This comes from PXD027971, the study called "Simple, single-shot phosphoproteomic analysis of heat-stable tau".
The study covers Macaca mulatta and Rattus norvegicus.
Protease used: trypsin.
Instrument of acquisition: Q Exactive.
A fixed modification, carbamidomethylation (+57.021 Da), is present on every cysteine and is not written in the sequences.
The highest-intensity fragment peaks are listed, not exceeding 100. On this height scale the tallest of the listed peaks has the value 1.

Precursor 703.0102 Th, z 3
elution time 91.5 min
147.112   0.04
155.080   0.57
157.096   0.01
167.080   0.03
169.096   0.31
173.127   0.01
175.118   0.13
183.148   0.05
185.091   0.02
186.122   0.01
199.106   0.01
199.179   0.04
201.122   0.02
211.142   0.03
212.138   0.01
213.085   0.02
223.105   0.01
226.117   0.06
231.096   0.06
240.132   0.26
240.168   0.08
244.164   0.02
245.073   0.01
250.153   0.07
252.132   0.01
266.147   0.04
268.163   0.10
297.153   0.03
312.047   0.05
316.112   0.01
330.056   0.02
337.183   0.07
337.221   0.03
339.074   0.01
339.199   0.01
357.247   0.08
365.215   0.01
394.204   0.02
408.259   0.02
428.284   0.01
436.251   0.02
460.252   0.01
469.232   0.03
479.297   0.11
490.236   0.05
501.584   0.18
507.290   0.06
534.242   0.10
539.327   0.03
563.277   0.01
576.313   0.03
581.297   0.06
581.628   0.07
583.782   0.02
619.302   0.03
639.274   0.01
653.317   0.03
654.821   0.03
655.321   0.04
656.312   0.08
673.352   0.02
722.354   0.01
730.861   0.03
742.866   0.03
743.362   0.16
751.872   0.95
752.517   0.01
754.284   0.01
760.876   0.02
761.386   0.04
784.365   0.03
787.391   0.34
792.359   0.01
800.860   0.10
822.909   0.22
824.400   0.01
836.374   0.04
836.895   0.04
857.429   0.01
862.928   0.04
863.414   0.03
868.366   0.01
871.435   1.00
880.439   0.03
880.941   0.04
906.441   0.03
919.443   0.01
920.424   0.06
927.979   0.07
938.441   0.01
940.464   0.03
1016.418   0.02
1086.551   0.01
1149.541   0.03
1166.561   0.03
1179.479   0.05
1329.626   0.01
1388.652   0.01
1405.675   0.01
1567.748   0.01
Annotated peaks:
- 175.118: y1
- 490.236: y3
- 754.284: y5
- 800.860: y13^2
- 836.374: y14^2
- 920.424: y16^2
- 155.080: b2
- 268.163: b3
- 365.215: b4
- 436.251: b5
- 507.290: b6
- 656.312: y5-98
- 784.365: y6-98
- 940.464: y7-98
- 1166.561: y9-98
- 583.782: y9-98^2
- 619.302: y10-98^2
- 654.821: y11-98^2
- 1405.675: y12-98
- 751.872: y13-98^2
- 787.391: y14-98^2
- 822.909: y15-98^2
- 871.435: y16-98^2
- 927.979: y17-98^2
- 250.153: b3-18
- 240.168: a3
- 337.221: a4
- 408.259: a5
- 479.297: a6
- 169.096: PA internal
- 183.148: PL-28 internal
- 211.142: PL internal
- 226.117: QP internal
- 240.132: PAA internal
- 266.147: APP internal
- 337.183: PAAP internal
- 563.277: PPAAPE internal
- 655.321: y11-98^2 13C
ID: GPLPAAPPAAPERQPS[Phospho]WER
ID confidence: 0.99
PTMs: phosphorylation on S16
Elemental formula: C91H140N27O29P
Calculated mass: 2106.0048 Da
Share of listed intensity explained: 73%
Backbone bonds with an ion: 8 of 18
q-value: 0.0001
Protein match: Reticulon-4 (Rtn4, Q9JK11)
Location: 92-110
Species: Rattus norvegicus
Precursor neutral mass: 2106.009 Da